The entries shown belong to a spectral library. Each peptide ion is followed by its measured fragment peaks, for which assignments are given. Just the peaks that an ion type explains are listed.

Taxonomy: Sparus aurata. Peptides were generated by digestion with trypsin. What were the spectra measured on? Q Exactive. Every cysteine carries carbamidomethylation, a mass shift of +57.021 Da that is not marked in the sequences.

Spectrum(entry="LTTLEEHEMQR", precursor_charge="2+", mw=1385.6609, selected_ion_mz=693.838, ions={110.072: (583, "immonium H"), 175.118: (316, "y(1)"), 187.144: (476, "a(2)"), 215.139: (535, "b(2)"), 298.176: (591, "b(3)-H2O"), 411.259: (262, "b(4)-H2O"), 434.216: (323, "y(3)"), 536.247: (386, "y(8)++"), 563.258: (610, "y(4)"), 700.318: (999, "y(5)"), 829.359: (558, "y(6)"), 958.404: (354, "y(7)")})
Probability: 99%

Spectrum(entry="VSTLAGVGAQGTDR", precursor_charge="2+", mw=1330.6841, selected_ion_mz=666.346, ions={175.118: (203, "y(1)"), 215.138: (90, "internal TL"), 270.144: (341, "b(3)-H2O"), 302.170: (145, "internal STL"), 373.208: (208, "internal STLA"), 383.225: (107, "b(4)-H2O"), 391.197: (167, "y(3)"), 448.215: (107, "y(4)"), 576.277: (95, "y(5)"), 647.308: (177, "y(6)"), 704.331: (985, "y(7)"), 803.397: (126, "y(8)"), 860.418: (999, "y(9)"), 931.458: (582, "y(10)")})
Probability: 99%